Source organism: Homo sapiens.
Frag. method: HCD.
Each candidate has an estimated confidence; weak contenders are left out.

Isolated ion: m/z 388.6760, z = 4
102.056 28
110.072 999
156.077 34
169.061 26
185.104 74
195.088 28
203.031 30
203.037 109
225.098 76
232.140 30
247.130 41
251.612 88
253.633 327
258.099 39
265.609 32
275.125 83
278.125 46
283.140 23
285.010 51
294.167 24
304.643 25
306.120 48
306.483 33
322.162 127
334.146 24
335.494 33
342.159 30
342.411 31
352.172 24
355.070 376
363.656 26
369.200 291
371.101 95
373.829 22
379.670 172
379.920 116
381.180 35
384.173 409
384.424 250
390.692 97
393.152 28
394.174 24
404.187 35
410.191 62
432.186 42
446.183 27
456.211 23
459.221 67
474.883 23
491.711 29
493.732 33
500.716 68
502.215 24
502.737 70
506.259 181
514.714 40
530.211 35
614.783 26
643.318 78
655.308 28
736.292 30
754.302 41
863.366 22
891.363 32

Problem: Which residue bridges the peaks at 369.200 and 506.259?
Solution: The gap equals 137.059 and corresponds to histidine (H), which has a residue mass of 137.059.

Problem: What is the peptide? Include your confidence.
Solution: EGHSHSHHHHHRG (near certain, 99%)

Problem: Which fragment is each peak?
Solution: 232.140 is y2, 369.200 is y3, 185.104 is y3 2+, 506.259 is y4, 253.633 is y4 2+, 643.318 is y5, 322.162 is y5 2+, 390.692 is y6 2+, 459.221 is y7 2+, 306.483 is y7 3+, 502.737 is y8 2+, 335.494 is y8 3+, 381.180 is y9 3+, 614.783 is y10 2+, 410.191 is y10 3+, 342.159 is y11 4+, 474.883 is y12 3+, 352.172 is y3-NH3, 493.732 is y8-H2O 2+, 169.061 is b2-H2O, 306.120 is b3-H2O, 393.152 is b4-H2O, 530.211 is b5-H2O, 265.609 is b5-H2O 2+, 754.302 is b7-H2O, 891.363 is b8-H2O, 446.183 is b8-H2O 2+, 514.714 is b9-H2O 2+, 102.056 is a1, 384.173 is parent-H2O 4+, 195.088 is internal-GH, 225.098 is internal-HS, 247.130 is internal-HH-CO, 275.125 is internal-HH, 294.167 is internal-HR, 110.072 is imm. H, 342.411 is y11 4+ isotope, 384.424 is parent-H2O 4+ isotope